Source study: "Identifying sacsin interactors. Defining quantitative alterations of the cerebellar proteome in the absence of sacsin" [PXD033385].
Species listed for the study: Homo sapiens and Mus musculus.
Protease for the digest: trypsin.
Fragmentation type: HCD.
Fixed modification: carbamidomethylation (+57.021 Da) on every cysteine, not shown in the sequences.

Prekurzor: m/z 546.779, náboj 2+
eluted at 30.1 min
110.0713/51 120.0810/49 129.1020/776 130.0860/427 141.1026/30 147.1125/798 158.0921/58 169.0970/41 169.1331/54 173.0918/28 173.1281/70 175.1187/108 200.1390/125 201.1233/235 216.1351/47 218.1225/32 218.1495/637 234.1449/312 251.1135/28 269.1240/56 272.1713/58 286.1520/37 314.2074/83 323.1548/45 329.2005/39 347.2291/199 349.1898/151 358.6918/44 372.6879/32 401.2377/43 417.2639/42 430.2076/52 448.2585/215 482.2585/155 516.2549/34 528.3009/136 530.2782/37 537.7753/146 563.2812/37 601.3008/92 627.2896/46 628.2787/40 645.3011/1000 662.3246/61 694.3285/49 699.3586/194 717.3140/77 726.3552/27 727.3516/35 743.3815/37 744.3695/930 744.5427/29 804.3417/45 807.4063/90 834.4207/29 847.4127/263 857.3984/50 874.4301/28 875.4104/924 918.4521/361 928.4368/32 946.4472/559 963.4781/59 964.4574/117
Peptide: ERLMDVMAK
Estimated probability: 99%
Modifications: none
Monoisotopic mass: 1091.5467 Da
Share of listed intensity explained: 78%
Peak annotations: 129.1020 is y1-H2O; 130.0860 is y1-NH3; 147.1125 is y1; 200.1390 is y2-H2O; 201.1233 is y2-NH3; 218.1495 is y2; 269.1240 is b2-NH3; 286.1520 is b2; 323.1548 is b5²⁺; 349.1898 is y3; 372.6879 is b6²⁺; 448.2585 is y4; 482.2585 is y8²⁺; 516.2549 is int. RLMD; 530.2782 is b4; 537.7753 is parent-H2O²⁺; 563.2812 is y5; 627.2896 is b5-H2O; 628.2787 is b5-NH3; 645.3011 is b5; 694.3285 is y6; 726.3552 is b6-H2O; 744.3695 is b6; 807.4063 is y7; 847.4127 is a7; 857.3984 is b7-H2O; 875.4104 is b7; 918.4521 is a8; 928.4368 is b8-H2O; 946.4472 is b8